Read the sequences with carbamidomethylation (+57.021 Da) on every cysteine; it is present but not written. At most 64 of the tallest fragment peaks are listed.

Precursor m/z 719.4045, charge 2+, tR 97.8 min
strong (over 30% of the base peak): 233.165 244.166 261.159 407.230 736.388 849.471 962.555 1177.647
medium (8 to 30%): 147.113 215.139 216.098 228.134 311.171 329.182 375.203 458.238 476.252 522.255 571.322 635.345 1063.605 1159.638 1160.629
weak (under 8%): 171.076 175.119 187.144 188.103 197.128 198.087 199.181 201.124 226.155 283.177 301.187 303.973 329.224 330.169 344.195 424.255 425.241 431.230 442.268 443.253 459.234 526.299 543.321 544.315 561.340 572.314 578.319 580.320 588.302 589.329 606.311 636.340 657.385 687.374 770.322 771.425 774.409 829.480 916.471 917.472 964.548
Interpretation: FLNTLLTLDYPK
Est. probability: 0.99
Modifications: none
Formula: C69H108N14O19
Bond coverage: 10 of 11
Taxon: Bos taurus
Fragment assignments:
147.11 y(1)
187.14 internal-TL-CO
188.10 internal-NT-CO
197.13 internal-TL-H2O
198.09 internal-NT-H2O
215.14 internal-TL
216.10 internal-NT
226.16 y(2)-H2O
228.13 internal-LN
233.17 a(2)
244.17 y(2)
261.16 b(2)
311.17 internal-LNT-H2O
329.18 internal-LNT
375.20 b(3)
407.23 y(3)
425.24 y(7)++
442.27 internal-LNTL
443.25 internal-LTLD
458.24 b(4)-H2O
476.25 b(4)
522.26 y(4)
561.34 a(5)
571.32 b(5)-H2O
572.31 b(5)-NH3
580.32 y(10)-H2O++
589.33 b(5)
635.35 y(5)
736.39 y(6)
849.47 y(7)
962.56 y(8)
1063.61 y(9)
1159.64 y(10)-H2O
1160.63 y(10)-NH3
1177.65 y(10)

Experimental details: Organism: Bos taurus. Recorded for this sample: material: testes parenchyma. Digestion of the proteins employed trypsin. MS/MS on Q Exactive, fragmentation by HCD.